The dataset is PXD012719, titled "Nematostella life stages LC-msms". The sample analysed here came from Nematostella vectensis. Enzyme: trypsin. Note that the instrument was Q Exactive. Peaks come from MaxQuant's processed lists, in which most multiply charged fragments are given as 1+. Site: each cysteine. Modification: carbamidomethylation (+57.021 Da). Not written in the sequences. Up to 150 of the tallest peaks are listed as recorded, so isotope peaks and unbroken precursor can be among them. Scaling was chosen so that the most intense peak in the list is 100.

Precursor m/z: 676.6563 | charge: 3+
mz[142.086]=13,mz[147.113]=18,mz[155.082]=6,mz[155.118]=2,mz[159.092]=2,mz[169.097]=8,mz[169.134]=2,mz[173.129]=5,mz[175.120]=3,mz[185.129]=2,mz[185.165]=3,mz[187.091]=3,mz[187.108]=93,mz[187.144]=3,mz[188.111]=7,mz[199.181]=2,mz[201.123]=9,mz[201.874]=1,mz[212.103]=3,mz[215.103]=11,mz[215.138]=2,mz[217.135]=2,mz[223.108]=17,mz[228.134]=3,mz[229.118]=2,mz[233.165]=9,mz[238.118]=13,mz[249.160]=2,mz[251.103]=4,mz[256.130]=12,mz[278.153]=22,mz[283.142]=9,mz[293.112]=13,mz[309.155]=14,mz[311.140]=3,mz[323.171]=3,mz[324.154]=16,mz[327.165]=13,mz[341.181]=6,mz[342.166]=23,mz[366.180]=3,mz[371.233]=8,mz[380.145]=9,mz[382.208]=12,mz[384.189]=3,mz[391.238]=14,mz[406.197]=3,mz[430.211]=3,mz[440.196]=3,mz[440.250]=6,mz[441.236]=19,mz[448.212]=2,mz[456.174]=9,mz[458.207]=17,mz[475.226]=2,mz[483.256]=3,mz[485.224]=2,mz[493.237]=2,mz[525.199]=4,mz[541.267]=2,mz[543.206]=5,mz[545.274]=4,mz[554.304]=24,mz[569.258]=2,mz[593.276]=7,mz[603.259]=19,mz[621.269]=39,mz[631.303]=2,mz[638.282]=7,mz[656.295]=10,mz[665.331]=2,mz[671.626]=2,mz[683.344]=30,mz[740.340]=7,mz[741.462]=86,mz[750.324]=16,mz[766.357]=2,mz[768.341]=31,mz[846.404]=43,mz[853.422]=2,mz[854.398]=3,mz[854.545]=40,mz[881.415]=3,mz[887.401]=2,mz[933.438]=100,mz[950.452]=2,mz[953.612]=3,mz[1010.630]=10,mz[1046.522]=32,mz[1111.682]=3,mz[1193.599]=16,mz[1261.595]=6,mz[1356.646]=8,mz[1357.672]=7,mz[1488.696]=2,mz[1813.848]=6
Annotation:
y1 +K: 147.113
y2 +M: 278.153
y3 +L: 391.238
y4 +Y: 554.304
y5 +E: 683.344
y6 +Y: 846.404
y7 +S: 933.438
y8 +L: 1046.522
y9 +F: 1193.599
y10 +Y: 1356.646
y15: 1813.848
b2 +DV: 215.103
b6: 541.267
y5-H2O: 665.331
a2: 187.108
internal PGT-H2O: 238.118
internal PGT: 256.130
internal PGTA: 327.165
internal SYE: 380.145
internal EYL: 406.197
internal YEY: 456.174
internal PGTAM: 458.207
internal SYEY: 543.206
internal YEYL: 569.258
internal PGTAMY: 621.269
a2 iso1: 188.111
Assignment: DVPGTAMYFLSYEYLMK
Match confidence: 99%
Error: +2.5 ppm | Intensity explained: 50% | Bonds covered: 12 of 16 | Source protein: Mitochondrial carnitine/acylcarnitine carrier protein (NEMVEDRAFT_v1g242628, A7S3K4) | Order not shown by the fragments: D1-V2, P3-A6